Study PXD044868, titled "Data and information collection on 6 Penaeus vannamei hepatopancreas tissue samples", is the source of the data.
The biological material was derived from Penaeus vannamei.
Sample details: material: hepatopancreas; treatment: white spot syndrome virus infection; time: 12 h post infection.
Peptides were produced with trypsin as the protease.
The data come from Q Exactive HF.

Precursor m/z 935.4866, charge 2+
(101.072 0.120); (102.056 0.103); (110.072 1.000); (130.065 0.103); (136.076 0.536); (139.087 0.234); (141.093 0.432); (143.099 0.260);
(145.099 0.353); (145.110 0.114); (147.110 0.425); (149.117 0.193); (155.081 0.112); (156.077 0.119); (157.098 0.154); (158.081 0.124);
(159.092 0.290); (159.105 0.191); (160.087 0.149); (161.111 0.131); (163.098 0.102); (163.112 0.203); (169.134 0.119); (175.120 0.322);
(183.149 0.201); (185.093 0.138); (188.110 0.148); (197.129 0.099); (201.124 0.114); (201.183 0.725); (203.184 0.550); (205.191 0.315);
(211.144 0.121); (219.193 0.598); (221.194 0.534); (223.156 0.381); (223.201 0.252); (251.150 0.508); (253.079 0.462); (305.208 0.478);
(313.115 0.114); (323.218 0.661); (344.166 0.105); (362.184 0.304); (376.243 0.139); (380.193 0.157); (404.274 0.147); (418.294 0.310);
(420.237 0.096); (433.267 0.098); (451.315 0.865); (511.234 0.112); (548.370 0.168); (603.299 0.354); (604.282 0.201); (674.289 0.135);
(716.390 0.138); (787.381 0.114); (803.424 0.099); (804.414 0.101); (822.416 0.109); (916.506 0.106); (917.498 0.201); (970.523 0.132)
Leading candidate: HLEMYLIDEFQK[iTRAQ8plex] - 0.99
Modifications: an iTRAQ 8-plex tag on K12
Elemental formula: C79[13C]7H132N19[15N]O24S
Monoisotopic mass: 1868.9649 Da
Mass error: -3.4 ppm
Backbone bonds with an ion: 6 of 11
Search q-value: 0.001
Protein: Vacuolar protein sorting-associated protein 35 (C7M84_002140, A0A423TRP3)
Neutral mass: 1868.959 Da
Matched peaks: immonium Q at 101.072 | immonium E at 102.056 | immonium H at 110.072 | immonium Y at 136.076 | a(2) at 223.156 | b(2) at 251.150 | b(3)-H2O at 362.184 | b(3) at 380.193 | y(1) at 451.315 | b(4) at 511.234 | b(6) at 787.381 | y(5) at 970.523